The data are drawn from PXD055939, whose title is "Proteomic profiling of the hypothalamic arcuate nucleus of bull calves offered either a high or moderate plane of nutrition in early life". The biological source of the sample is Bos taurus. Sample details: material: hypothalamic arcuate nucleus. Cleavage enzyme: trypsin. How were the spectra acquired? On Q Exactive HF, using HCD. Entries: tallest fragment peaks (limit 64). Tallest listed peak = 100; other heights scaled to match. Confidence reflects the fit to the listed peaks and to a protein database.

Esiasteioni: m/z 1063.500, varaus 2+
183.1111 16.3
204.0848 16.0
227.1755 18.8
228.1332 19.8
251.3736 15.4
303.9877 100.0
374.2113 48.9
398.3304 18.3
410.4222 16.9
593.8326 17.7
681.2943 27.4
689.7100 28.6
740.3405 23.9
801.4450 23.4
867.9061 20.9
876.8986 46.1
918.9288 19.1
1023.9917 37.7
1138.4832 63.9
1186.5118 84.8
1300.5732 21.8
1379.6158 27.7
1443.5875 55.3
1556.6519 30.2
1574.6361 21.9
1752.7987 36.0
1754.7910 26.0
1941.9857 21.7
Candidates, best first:
1) LLM(ox)PVLGM(ox)TPADDFC(cam)QGTK, probable
Mods: oxidation on M3, oxidation on M8 and carbamidomethylation on C15 | Calculated mass: 2124.9894 Da | Matched intensity: 32% | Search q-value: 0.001 | From protein: Dihydropyrimidinase-related protein 4 (DPYSL4, A2VDS7) | Location: 76-94 | Organism: Bos taurus | Measured neutral mass: 2124.985 Da | Order not fixed by the main ion series: P4-L6, G7-T9, P10-D13, F14-K19
What each peak is:
227.1755  b2
374.2113  b3
740.3405  y6
876.8986  y16²⁺
1138.4832  y10
1443.5875  y13
1752.7987  y16